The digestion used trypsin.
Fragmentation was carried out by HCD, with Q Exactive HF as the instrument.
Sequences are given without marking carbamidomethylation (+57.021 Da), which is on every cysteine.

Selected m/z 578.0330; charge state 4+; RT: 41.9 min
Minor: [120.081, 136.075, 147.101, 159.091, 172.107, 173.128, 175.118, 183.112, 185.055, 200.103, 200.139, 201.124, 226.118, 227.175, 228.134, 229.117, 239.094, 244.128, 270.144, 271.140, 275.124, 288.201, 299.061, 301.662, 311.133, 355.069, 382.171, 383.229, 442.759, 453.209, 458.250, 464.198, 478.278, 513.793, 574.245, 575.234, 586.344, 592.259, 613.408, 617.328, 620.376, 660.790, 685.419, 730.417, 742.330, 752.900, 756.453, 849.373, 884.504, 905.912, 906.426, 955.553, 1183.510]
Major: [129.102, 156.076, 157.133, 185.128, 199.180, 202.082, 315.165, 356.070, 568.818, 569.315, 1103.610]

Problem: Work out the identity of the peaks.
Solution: Y immonium at 136.075; y1 at 156.076; a2 at 157.133; b2 at 185.128; y2-H2O at 275.124; int(LSN) at 315.165; y4 at 464.198; y5-NH3 at 575.234; y5 at 592.259; y11++ at 660.790; y12++ at 742.330; y14++ at 849.373; y15++ at 905.912; y8 at 906.426; y10 at 1183.510

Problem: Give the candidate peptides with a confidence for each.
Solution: ALSNLIDVYHNYSNIQGNHH, 0.99

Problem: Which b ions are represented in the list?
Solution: b2.